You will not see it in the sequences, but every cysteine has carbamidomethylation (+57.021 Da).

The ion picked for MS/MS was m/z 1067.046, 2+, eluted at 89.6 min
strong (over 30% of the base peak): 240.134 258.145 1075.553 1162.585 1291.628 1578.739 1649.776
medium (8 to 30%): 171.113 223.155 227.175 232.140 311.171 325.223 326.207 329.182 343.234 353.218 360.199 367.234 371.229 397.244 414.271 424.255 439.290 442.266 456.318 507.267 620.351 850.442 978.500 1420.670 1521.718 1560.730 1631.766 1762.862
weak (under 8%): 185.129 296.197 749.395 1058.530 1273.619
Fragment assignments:
232.140  y2 +GR
360.199  y3 +Q
507.267  y4 +F
620.351  y5 +I
749.395  y6 +E
850.442  y7 +T
978.500  y9 +GA
1075.553  y10 +P
1162.585  y11 +S
1291.628  y12 +E
1420.670  y13 +E
1521.718  y14 +T
1578.739  y15 +G
1649.776  y16 +A
1762.862  y17 +L
171.113  b2 +LG
258.145  b3 +S
371.229  b4 +L
1058.530  b11
1273.619  y12-H2O
1560.730  y15-H2O
1631.766  y16-H2O
240.134  b3-H2O
353.218  b4-H2O
343.234  a4
185.129  internal LA
227.175  internal LL
Candidates:
1. LGSLLAGTEESPGATEIFQGR | 0.99
Modified residues: none
Monoisotopic mass: 2132.0750 Da
Bond coverage: 17 of 20
Neutral mass: 2132.077 Da
Stretches of unproven order: L1-G2, G13-A14, G20-R21

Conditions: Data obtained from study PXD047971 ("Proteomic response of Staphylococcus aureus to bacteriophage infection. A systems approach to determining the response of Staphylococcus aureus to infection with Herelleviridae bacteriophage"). The sample under study is from Staphylococcus aureus. Recorded for this sample: strain: SA191REV (sequence type 239); material: cells; medium: LB. Protein cleavage by trypsin. What were the spectra measured on? Q Exactive HF.